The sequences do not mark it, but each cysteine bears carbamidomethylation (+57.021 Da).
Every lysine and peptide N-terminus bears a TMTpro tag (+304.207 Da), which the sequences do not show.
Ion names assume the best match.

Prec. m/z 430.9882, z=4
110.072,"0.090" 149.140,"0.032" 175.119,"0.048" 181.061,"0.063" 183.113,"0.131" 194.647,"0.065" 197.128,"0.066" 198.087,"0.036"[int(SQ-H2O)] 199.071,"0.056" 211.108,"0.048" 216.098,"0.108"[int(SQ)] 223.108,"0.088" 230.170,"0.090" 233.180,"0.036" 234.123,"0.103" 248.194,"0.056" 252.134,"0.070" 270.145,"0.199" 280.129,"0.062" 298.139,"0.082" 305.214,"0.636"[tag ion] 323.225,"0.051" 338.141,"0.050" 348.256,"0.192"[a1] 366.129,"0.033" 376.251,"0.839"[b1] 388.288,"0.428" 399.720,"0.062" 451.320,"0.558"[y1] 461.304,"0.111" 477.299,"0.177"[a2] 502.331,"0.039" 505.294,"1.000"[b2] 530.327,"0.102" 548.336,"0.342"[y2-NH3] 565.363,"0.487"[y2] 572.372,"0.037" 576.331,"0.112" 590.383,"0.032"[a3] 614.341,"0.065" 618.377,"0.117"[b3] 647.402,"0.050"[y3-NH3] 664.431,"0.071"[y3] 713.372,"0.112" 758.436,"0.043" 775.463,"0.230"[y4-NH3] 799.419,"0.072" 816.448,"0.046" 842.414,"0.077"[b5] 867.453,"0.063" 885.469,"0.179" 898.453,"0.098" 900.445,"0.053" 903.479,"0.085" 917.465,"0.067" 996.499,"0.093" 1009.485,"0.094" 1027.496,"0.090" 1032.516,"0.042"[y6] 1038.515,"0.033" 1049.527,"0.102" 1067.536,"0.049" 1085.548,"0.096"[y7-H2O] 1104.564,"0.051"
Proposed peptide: AEIAESQVNK with an aluminium ion in place of three protons (+23.958 Da) (unlocalised) (0.90)
From protein: Myosin heavy chain, cardiac muscle isoform isoform X3 (LOC103050634, A0A9F2QWV4) | Protein positions: 2000-2009

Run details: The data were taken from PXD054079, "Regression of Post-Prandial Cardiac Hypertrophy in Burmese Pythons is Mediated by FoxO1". The sample originates from Python bivittatus. Sample conditions: material: heart ventricle tissue; mixed: pooled feeding timepoints (TMT multiplex). Peptides were generated by digestion with trypsin. Spectrometer: Q Exactive HF-X. Note that fragments of known charge are reported as if singly charged.